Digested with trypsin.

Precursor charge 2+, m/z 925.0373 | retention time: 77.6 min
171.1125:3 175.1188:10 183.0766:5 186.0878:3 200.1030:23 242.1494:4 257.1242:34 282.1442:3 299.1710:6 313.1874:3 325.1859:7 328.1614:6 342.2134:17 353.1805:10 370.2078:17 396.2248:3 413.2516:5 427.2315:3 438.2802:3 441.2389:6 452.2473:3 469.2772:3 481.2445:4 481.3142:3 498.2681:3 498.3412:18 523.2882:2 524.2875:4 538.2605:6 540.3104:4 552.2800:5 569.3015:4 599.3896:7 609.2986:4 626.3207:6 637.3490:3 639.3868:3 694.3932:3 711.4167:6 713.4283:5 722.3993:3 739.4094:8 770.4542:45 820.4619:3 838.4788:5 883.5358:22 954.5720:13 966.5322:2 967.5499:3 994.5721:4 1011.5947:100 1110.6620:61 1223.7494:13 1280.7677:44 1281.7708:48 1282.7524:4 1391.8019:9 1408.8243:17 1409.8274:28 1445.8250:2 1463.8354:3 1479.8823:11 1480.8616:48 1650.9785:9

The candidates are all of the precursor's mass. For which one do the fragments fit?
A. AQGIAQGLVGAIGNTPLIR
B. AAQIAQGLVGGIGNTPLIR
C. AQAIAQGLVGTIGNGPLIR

Answer A: AQGIAQGLVGAIGNTPLIR. How many b and y ions does each candidate match? 20 for A, 7 for B and 3 for C.

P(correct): 0.99
Marked peaks:
ion	m/z
y10	1011.5947
y11	1110.6620
y13 isotope	1281.7708
y7	770.4542
y13	1280.7677
b3	257.1242
y14 isotope	1409.8274
b2	200.1030
y8	883.5358
y4	498.3412
b4	370.2078
a4	342.2134
y14	1408.8243
y9	954.5720
y12	1223.7494
y1	175.1188
b4-NH3	353.1805
y14-NH3	1391.8019
b8	739.4094
y5	599.3896
QGI internal	299.1710
a8	711.4167
b7	626.3207
y6	713.4283
b6-NH3	552.2800
b2-NH3	183.0766
b9	838.4788
y10-NH3	994.5721
b7-NH3	609.2986
b6	569.3015
GIA internal	242.1494
y9-NH3++	469.2772
GI internal	171.1125
IAQ internal	313.1874
b9-H2O	820.4619
y4-NH3	481.3142
QG internal	186.0878
b11	966.5322